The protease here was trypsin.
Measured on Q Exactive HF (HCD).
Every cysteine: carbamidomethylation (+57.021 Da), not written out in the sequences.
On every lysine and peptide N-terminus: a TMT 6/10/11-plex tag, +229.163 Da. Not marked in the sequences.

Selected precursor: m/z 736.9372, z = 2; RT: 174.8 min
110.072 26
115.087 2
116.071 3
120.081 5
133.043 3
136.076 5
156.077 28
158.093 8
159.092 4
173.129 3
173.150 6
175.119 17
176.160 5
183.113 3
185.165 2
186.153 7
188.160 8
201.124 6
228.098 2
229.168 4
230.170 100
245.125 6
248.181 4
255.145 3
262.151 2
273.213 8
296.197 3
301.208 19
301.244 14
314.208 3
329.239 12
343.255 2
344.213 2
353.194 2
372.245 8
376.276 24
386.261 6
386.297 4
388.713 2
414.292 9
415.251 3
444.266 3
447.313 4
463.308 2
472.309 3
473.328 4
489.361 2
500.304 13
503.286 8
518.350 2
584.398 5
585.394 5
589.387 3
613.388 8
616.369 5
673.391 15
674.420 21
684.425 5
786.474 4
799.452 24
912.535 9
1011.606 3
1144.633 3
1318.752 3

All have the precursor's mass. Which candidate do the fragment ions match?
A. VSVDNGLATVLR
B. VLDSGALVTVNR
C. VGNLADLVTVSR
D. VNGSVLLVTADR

C, which is VGNLADLVTVSR. Matched b and y fragment ions: 3 for A, 4 for B, 12 for C and 4 for D.

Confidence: near certain
Peak annotations: 175.119 y1; 262.151 y2; 674.420 y6; 1144.633 y11; 329.239 b1; 386.261 b2; 500.304 b3; 613.388 b4; 684.425 b5; 799.452 b6; 912.535 b7; 1011.606 b8; 158.093 y1-NH3; 245.125 y2-NH3; 301.244 a1; 472.309 a3; 585.394 a4; 296.197 internal LVT-H2O; 314.208 internal LVT; 230.170 cleaved tag